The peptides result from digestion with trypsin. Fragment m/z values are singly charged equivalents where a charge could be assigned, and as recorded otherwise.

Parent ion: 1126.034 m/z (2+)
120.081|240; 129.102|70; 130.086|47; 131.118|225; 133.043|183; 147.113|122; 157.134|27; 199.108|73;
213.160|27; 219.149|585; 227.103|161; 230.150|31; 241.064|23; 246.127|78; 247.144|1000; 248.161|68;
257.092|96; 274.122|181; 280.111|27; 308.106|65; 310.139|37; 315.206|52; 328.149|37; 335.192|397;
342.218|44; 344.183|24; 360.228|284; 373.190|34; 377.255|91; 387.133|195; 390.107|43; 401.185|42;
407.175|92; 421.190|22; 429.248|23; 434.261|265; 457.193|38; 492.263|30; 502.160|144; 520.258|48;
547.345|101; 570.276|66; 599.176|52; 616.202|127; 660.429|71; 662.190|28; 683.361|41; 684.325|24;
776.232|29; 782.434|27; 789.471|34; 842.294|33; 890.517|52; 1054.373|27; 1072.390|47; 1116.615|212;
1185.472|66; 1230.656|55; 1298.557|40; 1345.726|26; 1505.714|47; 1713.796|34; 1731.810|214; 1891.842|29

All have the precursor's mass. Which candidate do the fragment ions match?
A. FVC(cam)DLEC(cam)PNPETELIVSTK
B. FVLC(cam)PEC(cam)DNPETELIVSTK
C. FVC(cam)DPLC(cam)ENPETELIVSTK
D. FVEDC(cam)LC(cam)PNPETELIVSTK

FVLC(cam)PEC(cam)DNPETELIVSTK (B). Matched b and y ions: 12 for A, 16 for B, 12 for C and 11 for D.

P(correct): 99%
Fragment annotation:
120.081: imm(F)
129.102: y1-H2O
130.086: y1-NH3
133.043: imm(C(cam))
147.113: y1
199.108: internal PE-CO
213.160: internal VL
219.149: a2
227.103: internal PE
230.150: y2-H2O
246.127: internal LC(cam)-CO
247.144: b2
248.161: y2
274.122: internal LC(cam)
310.139: internal PET-H2O
328.149: internal PET
335.192: y3
342.218: b3-H2O
344.183: internal TEL
360.228: b3
373.190: internal VLC(cam)
387.133: internal C(cam)PE
390.107: internal C(cam)DN
434.261: y4
457.193: internal PETE
492.263: a4
502.160: internal PEC(cam)D
520.258: b4
547.345: y5
570.276: internal PETEL
616.202: internal PEC(cam)DN
660.429: y6
683.361: internal PETELI
789.471: y7
890.517: y8
1116.615: y10
1230.656: y11
1505.714: y13
1713.796: y15-H2O
1731.810: y15
1891.842: y16